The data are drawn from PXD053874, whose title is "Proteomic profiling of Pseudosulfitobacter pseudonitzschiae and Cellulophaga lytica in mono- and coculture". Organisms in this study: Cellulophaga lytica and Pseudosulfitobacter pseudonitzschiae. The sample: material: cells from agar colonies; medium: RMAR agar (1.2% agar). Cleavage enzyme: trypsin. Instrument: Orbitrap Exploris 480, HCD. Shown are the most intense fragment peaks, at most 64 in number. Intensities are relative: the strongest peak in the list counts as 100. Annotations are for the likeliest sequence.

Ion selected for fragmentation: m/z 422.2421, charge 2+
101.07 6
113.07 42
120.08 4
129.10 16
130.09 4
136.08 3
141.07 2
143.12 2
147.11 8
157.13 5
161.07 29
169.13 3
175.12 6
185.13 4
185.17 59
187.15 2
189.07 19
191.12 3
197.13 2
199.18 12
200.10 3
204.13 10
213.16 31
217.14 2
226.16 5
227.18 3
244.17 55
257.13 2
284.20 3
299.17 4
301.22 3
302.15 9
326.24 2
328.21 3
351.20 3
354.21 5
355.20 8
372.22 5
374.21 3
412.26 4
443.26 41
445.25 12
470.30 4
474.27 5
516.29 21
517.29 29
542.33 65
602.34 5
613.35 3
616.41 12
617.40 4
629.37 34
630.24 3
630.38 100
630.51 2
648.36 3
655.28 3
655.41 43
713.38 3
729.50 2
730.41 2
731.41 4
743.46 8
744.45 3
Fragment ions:
- 147.11: y(1) +K
- 244.17: y(2) +P
- 372.22: y(3) +Q
- 443.26: y(4) +A
- 542.33: y(5) +V
- 655.41: y(6) +I
- 328.21: y(6)^2
- 189.07: b(2) +GM
- 302.15: b(3) +I
- 129.10: y(1)-H2O
- 130.09: y(1)-NH3
- 226.16: y(2)-H2O
- 354.21: y(3)-H2O
- 355.20: y(3)-NH3
- 161.07: a(2)
- 284.20: int IVA
- 299.17: int VAQ
- 412.26: int IVAQ
- 101.07: immonium Q
Leading candidate: GMIVAQPK (prob. 99%)
Mods: none
Bonds covered: 6 of 7
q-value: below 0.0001
Species: Cellulophaga lytica
Neutral mass: 842.470 Da
Probably mixed in: VILAAQAR (2+, m/z 421.27): y(1) 175.12, b(2) 213.16, b(3) 326.24, y(3) 374.21, y(4) 445.25, y(5) 516.29, y(6) 629.37